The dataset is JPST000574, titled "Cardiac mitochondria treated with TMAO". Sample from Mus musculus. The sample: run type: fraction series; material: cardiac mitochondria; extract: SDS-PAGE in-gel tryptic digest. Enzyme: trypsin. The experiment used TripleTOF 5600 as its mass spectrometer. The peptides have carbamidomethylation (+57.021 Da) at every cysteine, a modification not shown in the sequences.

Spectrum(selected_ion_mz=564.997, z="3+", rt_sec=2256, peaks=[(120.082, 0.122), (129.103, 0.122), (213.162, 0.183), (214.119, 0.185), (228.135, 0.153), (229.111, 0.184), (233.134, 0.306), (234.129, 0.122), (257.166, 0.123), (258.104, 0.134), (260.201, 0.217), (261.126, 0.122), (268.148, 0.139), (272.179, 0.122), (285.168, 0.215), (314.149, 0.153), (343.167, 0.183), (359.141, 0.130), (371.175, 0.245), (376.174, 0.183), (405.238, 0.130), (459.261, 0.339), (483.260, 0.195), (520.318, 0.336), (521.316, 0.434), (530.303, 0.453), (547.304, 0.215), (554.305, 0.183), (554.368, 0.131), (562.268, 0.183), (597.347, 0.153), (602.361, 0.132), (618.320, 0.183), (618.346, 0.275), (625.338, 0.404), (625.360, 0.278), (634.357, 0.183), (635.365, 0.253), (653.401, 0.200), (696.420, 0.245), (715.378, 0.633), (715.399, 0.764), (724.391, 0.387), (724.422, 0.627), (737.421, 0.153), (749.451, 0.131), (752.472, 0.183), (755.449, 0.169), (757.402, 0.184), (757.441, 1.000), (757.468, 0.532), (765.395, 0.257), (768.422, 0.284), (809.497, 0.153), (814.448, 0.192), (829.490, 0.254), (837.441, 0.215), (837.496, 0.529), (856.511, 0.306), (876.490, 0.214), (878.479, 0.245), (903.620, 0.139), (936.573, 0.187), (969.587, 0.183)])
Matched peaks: y6 757.441; b8 724.422; b9 837.496; b7 625.338; b5-H2O++ 233.134; y7 856.511; internal PLC 371.175; a8 696.420; y4 547.304; b5 483.260; b10 936.573; internal AAA 214.119; b6 554.305; y8 969.587; y11-NH3++ 597.347; a9 809.497
Match: SRPAAAAVLVPLCLVR 0.90
Molecular formula: C75H133N23O19S
Cleavages seen: 7 of 15
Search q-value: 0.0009
Source protein: Mitochondrial coenzyme A diphosphatase NUDT8 (Nudt8, Q9CR24)
Position in protein: 27-42
Taxon: Mus musculus
Neutral mass: 1691.969 Da